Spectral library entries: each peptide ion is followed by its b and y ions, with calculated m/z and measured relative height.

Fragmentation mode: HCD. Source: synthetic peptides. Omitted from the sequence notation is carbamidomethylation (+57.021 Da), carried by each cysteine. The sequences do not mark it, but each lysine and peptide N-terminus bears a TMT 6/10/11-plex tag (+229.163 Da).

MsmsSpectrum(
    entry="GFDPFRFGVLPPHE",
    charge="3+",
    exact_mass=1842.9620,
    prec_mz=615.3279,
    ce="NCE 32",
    mz_values=[285.12, 382.17, 434.26, 475.26, 479.22, 549.29, 577.30, 592.31, 626.84, 646.34, 648.35, 683.38, 731.91, 780.43],
    intensity_values=[12, 12, 1, 2, 34, 72, 4, 2, 38, 1, 21, 100, 6, 2],
    ion=["y(2)", "y(3)", "b(2)", "b(6) 2+", "y(4)", "b(3)", "b(8) 2+", "y(5)", "b(9) 2+", "b(4)", "y(11) 2+", "b(10) 2+", "b(11) 2+", "b(12) 2+"]
)

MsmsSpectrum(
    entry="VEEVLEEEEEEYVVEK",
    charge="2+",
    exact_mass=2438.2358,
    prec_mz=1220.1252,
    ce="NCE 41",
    mz_values=[329.24, 376.28, 458.28, 505.32, 587.32, 604.39, 686.39, 703.46, 799.48, 866.52, 928.52, 995.56, 1057.56, 1186.60, 1444.69, 1573.73],
    intensity_values=[30, 39, 45, 29, 100, 31, 64, 12, 35, 7, 34, 6, 21, 13, 6, 7],
    ion=["b(1)", "y(1)", "b(2)", "y(2)", "b(3)", "y(3)", "b(4)", "y(4)", "b(5)", "y(5)", "b(6)", "y(6)", "b(7)", "b(8)", "b(10)", "b(11)"]
)

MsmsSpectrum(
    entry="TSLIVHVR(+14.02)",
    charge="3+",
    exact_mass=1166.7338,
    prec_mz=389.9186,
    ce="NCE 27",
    mz_values=[189.13, 213.13, 262.67, 288.20, 319.21, 331.22, 418.25, 425.26, 440.78, 524.33, 531.33, 637.41, 644.42, 743.49],
    intensity_values=[12, 36, 24, 22, 5, 3, 31, 82, 2, 63, 100, 8, 49, 10],
    ion=["y(1)", "y(3) 2+", "y(4) 2+", "y(2)", "y(5) 2+", "b(1)", "b(2)", "y(3)", "b(6) 2+", "y(4)", "b(3)", "y(5)", "b(4)", "b(5)"]
)

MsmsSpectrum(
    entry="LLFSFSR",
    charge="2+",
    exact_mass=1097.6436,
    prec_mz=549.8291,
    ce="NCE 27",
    mz_values=[175.12, 262.15, 343.25, 456.34, 496.25, 603.41, 643.32, 690.44, 756.40, 837.51, 924.54],
    intensity_values=[100, 6, 82, 29, 9, 15, 15, 19, 29, 18, 24],
    ion=["y(1)", "y(2)", "b(1)", "b(2)", "y(4)", "b(3)", "y(5)", "b(4)", "y(6)", "b(5)", "b(6)"]
)

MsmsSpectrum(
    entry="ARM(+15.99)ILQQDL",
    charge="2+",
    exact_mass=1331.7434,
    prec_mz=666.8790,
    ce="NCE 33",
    mz_values=[132.10, 247.13, 301.21, 359.22, 375.19, 415.76, 457.31, 479.79, 503.25, 543.82, 601.33, 717.43, 830.51, 958.57],
    intensity_values=[7, 13, 4, 4, 13, 7, 4, 18, 5, 29, 100, 4, 7, 7],
    ion=["y(1)", "y(2)", "b(1)", "b(4) 2+", "y(3)", "b(5) 2+", "b(2)", "b(6) 2+", "y(4)", "b(7) 2+", "b(8) 2+", "b(4)", "b(5)", "b(6)"]
)

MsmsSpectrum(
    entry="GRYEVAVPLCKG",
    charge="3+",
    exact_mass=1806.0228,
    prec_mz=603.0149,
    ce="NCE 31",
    mz_values=[222.15, 297.17, 353.71, 368.20, 402.24, 417.74, 433.30, 451.77, 453.26, 502.79, 551.32, 593.33, 607.86, 687.87, 706.41, 735.40, 803.46, 834.47, 902.53, 905.50, 973.57, 1004.57, 1072.64, 1214.71],
    intensity_values=[2, 2, 1, 12, 45, 6, 11, 4, 44, 76, 15, 49, 13, 3, 20, 2, 100, 3, 5, 21, 3, 35, 2, 2],
    ion=["b(2) 2+", "y(3) 2+", "y(4) 2+", "b(4) 2+", "y(5) 2+", "b(5) 2+", "y(2)", "y(6) 2+", "b(6) 2+", "b(7) 2+", "b(8) 2+", "y(3)", "b(9) 2+", "b(10) 2+", "y(4)", "b(4)", "y(5)", "b(5)", "y(6)", "b(6)", "y(7)", "b(7)", "y(8)", "b(9)"]
)

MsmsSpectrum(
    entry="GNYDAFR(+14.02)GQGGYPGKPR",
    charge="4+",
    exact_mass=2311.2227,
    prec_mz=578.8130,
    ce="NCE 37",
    mz_values=[175.12, 272.17, 287.19, 392.26, 401.23, 473.79, 502.30, 521.63, 530.81, 534.28, 545.31, 564.30, 583.65, 594.84, 623.35, 626.82, 638.01, 655.33, 676.02, 679.32, 681.03, 683.84, 713.38, 750.36, 765.37, 783.50, 897.43, 956.51],
    intensity_values=[6, 6, 2, 12, 7, 1, 2, 1, 11, 2, 100, 7, 2, 6, 35, 1, 1, 2, 3, 47, 20, 17, 9, 13, 8, 4, 5, 1],
    ion=["y(1)", "y(2)", "b(1)", "y(5) 2+", "b(2)", "y(6) 2+", "y(7) 2+", "y(12) 3+", "y(8) 2+", "b(7) 2+", "y(13) 3+", "b(3)", "y(14) 3+", "y(9) 2+", "y(10) 2+", "b(9) 2+", "y(15) 3+", "b(10) 2+", "y(16) 3+", "b(4)", "b(15) 3+", "b(11) 2+", "b(16) 3+", "b(5)", "b(12) 2+", "y(5)", "b(6)", "y(15) 2+"]
)

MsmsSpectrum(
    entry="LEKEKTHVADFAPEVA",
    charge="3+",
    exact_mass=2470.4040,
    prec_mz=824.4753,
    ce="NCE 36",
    mz_values=[189.12, 318.17, 343.25, 415.22, 472.30, 658.43, 708.96, 777.48, 827.02, 862.54, 920.05, 958.60, 993.59, 1029.10, 1065.09, 1142.15],
    intensity_values=[11, 2, 3, 26, 3, 5, 5, 29, 16, 13, 100, 3, 45, 48, 2, 8],
    ion=["y(2)", "y(3)", "b(1)", "y(4)", "b(2)", "b(5) 2+", "b(6) 2+", "b(7) 2+", "b(8) 2+", "b(9) 2+", "b(10) 2+", "b(4)", "b(11) 2+", "b(12) 2+", "y(15) 2+", "b(14) 2+"]
)

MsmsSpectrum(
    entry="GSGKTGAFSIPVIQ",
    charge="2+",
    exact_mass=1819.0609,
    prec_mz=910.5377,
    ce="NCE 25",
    mz_values=[147.08, 260.16, 456.28, 509.31, 569.37, 582.84, 626.36, 682.90, 731.43, 780.96, 788.50, 837.50, 889.55, 1017.61, 1164.68, 1251.71, 1364.79, 1560.92],
    intensity_values=[5, 18, 53, 1, 3, 3, 15, 100, 8, 82, 1, 99, 1, 2, 2, 5, 36, 2],
    ion=["y(1)", "y(2)", "y(4)", "b(7) 2+", "y(5)", "b(8) 2+", "b(9) 2+", "b(10) 2+", "b(11) 2+", "b(12) 2+", "b(4)", "b(13) 2+", "b(5)", "b(7)", "b(8)", "b(9)", "b(10)", "b(12)"]
)

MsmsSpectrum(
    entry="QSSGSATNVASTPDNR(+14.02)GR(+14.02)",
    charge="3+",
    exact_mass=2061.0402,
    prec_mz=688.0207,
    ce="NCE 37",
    mz_values=[189.13, 208.64, 246.16, 265.66, 358.23, 371.70, 422.23, 445.26, 465.74, 501.26, 530.32, 532.29, 589.31, 658.34, 676.35, 742.40, 747.38, 765.88, 848.43, 852.92, 930.48, 962.47, 1061.54, 1132.58],
    intensity_values=[12, 3, 6, 100, 24, 14, 6, 8, 5, 6, 17, 9, 15, 10, 37, 12, 37, 5, 25, 12, 9, 44, 5, 6],
    ion=["y(1)", "y(3) 2+", "y(2)", "y(4) 2+", "b(1)", "y(6) 2+", "y(7) 2+", "b(2)", "y(8) 2+", "y(9) 2+", "y(4)", "b(3)", "b(4)", "y(12) 2+", "b(5)", "y(6)", "b(6)", "y(15) 2+", "b(7)", "y(17) 2+", "y(8)", "b(8)", "b(9)", "b(10)"]
)